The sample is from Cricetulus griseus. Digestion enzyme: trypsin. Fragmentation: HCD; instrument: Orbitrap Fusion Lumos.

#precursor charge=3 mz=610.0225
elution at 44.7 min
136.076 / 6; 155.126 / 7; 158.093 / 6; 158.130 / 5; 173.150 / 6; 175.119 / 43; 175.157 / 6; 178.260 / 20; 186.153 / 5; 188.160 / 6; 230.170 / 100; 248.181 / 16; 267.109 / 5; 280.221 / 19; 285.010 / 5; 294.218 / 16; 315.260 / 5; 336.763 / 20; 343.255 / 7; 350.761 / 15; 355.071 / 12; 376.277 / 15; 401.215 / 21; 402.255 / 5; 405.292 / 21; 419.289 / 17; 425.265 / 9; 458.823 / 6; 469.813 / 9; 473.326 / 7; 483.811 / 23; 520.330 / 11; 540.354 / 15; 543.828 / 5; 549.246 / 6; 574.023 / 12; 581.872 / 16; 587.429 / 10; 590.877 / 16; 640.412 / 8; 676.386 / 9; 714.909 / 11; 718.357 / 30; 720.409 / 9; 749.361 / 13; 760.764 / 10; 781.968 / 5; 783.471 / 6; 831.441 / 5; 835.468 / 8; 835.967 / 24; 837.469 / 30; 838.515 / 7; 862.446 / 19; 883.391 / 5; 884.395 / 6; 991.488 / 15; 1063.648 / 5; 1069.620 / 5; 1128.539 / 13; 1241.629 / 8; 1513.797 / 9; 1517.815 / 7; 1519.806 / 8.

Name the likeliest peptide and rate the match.
[+229.1629]-K[+229.1629]LHELTVMQDR (99%)

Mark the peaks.
158.09  y1-NH3
175.12  y1
230.17  intact tag
294.22  b1²⁺
350.76  b2²⁺
419.29  b3²⁺
483.81  b4²⁺
540.35  b5²⁺
549.25  y4
581.87  b6-H2O²⁺
587.43  b1
590.88  b6²⁺
640.41  b7²⁺
749.36  y6
862.45  y7
991.49  y8
1128.54  y9
1241.63  y10

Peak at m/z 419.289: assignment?
m/z 419.289 is labelled b3²⁺, which refers to the first 3 residues (KLH), charge 2+.

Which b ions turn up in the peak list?
b1, b2, b3, b4, b5, b6 and b7.

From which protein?
Kinesin-like protein (H671_3g9463, A0A061IA72), residues 771 to 781; the same sequence is also encoded elsewhere (other genes: 2).